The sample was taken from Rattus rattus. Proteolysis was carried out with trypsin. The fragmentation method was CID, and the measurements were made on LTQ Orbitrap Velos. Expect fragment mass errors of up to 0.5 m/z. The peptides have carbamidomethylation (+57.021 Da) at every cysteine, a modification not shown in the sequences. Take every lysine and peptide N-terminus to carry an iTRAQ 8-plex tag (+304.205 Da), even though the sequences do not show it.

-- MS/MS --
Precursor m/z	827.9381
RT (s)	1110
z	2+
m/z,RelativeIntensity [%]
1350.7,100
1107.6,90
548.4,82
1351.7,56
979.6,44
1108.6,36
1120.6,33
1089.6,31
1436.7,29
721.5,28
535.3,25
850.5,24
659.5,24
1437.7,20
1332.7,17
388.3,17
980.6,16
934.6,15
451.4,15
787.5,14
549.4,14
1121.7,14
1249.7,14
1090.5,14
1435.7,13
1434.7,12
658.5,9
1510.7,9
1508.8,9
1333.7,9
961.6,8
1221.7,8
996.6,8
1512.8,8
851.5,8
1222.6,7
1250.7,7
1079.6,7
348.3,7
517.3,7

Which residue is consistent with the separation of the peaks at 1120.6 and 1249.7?
A difference of 129.1 is observed; it matches glutamate (E), residue mass 129.0.

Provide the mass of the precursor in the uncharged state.
1653.862 Da; that is (m/z − 1.00728) times 2.

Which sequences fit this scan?
TEGEEEQPK (confidence 99%)

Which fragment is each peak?
451.4 = y1 | 548.4 = y2 | 934.6 = y5 | 1120.6 = y7 | 1249.7 = y8 | 535.3 = b2 | 721.5 = b4 | 850.5 = b5 | 979.6 = b6 | 1107.6 = b7 | 658.5 = y3-18 | 659.5 = y3-17 | 787.5 = y4-18 | 517.3 = b2-18 | 961.6 = b6-18 | 1089.6 = b7-18 | 1079.6 = a7 | 549.4 = y2 isotope | 851.5 = b5 isotope | 980.6 = b6 isotope | 1108.6 = b7 isotope | 1121.7 = y7 isotope | 1250.7 = y8 isotope

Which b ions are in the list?
b2, b4, b5, b6 and b7.

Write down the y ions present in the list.
y1, y2, y5, y7 and y8.

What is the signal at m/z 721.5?
mz=721.5; ion=b4; description=the first 4 residues (TEGE), charge 1+